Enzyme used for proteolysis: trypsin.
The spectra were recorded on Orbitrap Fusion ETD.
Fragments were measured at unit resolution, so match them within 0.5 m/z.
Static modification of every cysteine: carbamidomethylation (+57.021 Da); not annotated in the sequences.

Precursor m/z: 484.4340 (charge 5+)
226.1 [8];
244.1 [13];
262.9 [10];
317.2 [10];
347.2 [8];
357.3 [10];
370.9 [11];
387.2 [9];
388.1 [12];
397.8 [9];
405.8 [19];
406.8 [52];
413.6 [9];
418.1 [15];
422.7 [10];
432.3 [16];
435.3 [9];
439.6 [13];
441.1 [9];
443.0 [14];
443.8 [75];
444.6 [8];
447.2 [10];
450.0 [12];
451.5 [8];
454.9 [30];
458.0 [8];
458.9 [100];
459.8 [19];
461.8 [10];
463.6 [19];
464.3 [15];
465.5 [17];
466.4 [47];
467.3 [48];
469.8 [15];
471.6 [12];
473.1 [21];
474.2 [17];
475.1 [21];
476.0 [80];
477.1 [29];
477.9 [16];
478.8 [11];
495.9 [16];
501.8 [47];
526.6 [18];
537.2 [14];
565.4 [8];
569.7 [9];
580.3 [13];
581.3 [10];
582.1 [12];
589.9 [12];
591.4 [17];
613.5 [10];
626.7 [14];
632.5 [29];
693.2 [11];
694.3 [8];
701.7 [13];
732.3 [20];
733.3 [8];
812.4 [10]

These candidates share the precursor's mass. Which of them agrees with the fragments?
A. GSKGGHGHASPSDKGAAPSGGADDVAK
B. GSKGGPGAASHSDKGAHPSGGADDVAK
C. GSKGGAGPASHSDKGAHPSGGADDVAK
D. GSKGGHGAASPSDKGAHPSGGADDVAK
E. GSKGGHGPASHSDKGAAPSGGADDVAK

D, which is GSKGGHGAASPSDKGAHPSGGADDVAK. The matched b and y ions number 14 for A, 13 for B, 13 for C, 19 for D and 14 for E.

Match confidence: high
Assignments: {"b6 2+": 262.9, "y3": 317.2, "b5": 387.2, "b10 2+": 405.8, "y4": 432.3, "y10 2+": 458.9, "y15 3+": 476.0, "b17 3+": 501.8, "y13 2+": 591.4, "y8": 732.3, "y8 13C": 733.3}